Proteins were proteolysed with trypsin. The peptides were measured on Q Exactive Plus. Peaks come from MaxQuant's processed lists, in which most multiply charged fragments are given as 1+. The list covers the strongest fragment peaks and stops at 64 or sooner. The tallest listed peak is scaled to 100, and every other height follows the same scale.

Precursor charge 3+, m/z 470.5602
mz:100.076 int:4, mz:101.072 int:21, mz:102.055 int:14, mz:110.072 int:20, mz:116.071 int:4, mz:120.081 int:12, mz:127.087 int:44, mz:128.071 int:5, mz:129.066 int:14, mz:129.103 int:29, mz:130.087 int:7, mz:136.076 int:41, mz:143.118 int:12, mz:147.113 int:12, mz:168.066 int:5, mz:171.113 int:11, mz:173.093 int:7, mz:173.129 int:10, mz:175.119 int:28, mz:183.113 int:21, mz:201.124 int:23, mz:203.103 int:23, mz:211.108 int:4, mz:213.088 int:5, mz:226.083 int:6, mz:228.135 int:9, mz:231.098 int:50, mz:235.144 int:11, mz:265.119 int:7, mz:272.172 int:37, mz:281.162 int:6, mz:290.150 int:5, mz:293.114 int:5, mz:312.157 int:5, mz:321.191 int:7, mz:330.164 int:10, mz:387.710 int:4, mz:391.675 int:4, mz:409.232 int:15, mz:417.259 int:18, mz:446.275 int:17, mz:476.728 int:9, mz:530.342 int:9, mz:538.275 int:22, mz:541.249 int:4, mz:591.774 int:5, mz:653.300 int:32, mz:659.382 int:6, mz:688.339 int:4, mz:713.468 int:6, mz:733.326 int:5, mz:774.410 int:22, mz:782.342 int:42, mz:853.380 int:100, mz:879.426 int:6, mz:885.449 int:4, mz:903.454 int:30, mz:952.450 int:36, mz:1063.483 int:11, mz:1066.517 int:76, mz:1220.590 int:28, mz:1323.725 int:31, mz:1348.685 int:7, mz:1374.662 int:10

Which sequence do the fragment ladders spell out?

The neutral mass calculated from the precursor m/z 470.5602 and charge 3+ is 1408.659 Da.

y ladder as read from the C-terminus, with water plus a proton (19.018) as the base:
y1 175.119: +156.101 = R
y2 272.172: +97.053 = P
y3 409.232: +137.060 = H
y4 538.275: +129.043 = E
y5 653.300: +115.025 = D
y6 782.342: +129.042 = E
y7 853.380: +71.038 = A
y8 952.450: +99.070 = V
From the end of the y ladder to the whole peptide (MH+): 457.22 = a gap of unknown composition

b series, read from the N-terminus, starting from a proton (1.007):
b(n) 129.066: +128.059 = possibly Q, or A + G
b(n) 228.135: +99.069 = V

Given the precursor mass, the b ion at 228.135 and the y ion at 952.450 break bonds that are 230.09 apart: possibly E + T

Partial sequence: <gap 128.059>V<gap 230.09>VAEDEHPR.

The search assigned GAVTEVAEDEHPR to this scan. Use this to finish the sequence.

- GA: calculated 128.059, observed 128.059
- TE: calculated 230.090, observed 230.09
Whole peptide: calculated 1408.658 Da, measured 1408.659.

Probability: 99%
Explained peaks: {"853.380": "y7", "782.342": "y6", "272.172": "y2", "952.450": "y8", "653.300": "y5", "175.119": "y1", "538.275": "y4", "101.072": "a2", "110.072": "H immonium", "409.232": "y3", "129.066": "b2", "102.055": "E immonium", "1063.483": "y9-H2O", "330.164": "internal VTE", "476.728": "y8 2+", "228.135": "b3", "591.774": "y10 2+", "312.157": "internal VTE-H2O", "391.675": "y6 2+", "541.249": "y9 2+"}